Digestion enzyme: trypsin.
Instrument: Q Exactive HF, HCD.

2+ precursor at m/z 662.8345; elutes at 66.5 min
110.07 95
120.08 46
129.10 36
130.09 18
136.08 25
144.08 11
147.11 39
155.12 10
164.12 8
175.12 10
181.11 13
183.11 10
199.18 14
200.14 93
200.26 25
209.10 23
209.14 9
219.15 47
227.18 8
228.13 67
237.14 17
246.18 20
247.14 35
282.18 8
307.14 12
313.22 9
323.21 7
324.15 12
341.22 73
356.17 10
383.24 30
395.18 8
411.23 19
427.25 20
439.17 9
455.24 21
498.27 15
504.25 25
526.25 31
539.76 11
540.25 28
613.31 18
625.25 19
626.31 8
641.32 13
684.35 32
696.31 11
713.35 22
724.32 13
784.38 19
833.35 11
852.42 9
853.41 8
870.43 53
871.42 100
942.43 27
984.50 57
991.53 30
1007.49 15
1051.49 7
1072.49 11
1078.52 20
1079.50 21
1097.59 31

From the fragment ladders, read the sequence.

Charge 2+ and m/z 662.8345 put the neutral mass of the precursor at 1323.654 Da.

Here is the y series, read from the C-terminus and starting from water plus a proton (19.018):
y1 147.11: +128.09 = K
y2 246.18: +99.07 = V
y3 383.24: +137.06 = H
y4 498.27: +115.03 = D
y5 684.35: +186.08 = W
y6 870.43: +186.08 = W
y7 1007.49: +137.06 = H
y8 1078.52: +71.03 = A
MH+ minus the last y ion: 246.14 = a gap that may be F + V (this step gives no order)

Series: b; read from: N-terminus; start: a proton (1.007):
b2 247.14: +246.13 = a gap that may be F + V (this step gives no order)
b4 455.24: +208.10 = a gap that may be A + H (this step gives no order)
b5 641.32: +186.08 = W
b7 942.43: +301.11 = a gap that may be D + W (this step gives no order)
From the last b ion to the whole peptide (MH+, less water): 364.22 = unidentified residues

Reading, N- to C-terminus: {246.13}AHWWDHVK (unresolved stretches are given as masses).

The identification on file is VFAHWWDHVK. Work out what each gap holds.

246.13 = VF (calculated 246.137)
The whole peptide comes to 1323.651 Da, against 1323.654 measured.

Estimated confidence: 99%
Fragment ions: H immonium = 110.07 | F immonium = 120.08 | y1-H2O = 129.10 | y1-NH3 = 130.09 | y1 = 147.11 | a2 = 219.15 | y2 = 246.18 | b2 = 247.14 | int FAH = 356.17 | y3 = 383.24 | int AHW = 395.18 | a4 = 427.25 | int WDH = 439.17 | b4 = 455.24 | y4 = 498.27 | y7 2+ = 504.25 | y8 2+ = 539.76 | b8 2+ = 540.25 | int HWWD = 625.25 | b5 = 641.32 | y5 = 684.35 | y6 = 870.43 | b7 = 942.43 | y7 = 1007.49 | y8 = 1078.52
Apparently also in the isolation window: NLLISASSQYTK/2 at m/z 662.86, with b2 = 228.13 | b3 = 341.22 | y3 = 411.23 | y6 = 713.35 | y7 = 784.38 | y8 = 871.42 | y9 = 984.50 | y10 = 1097.59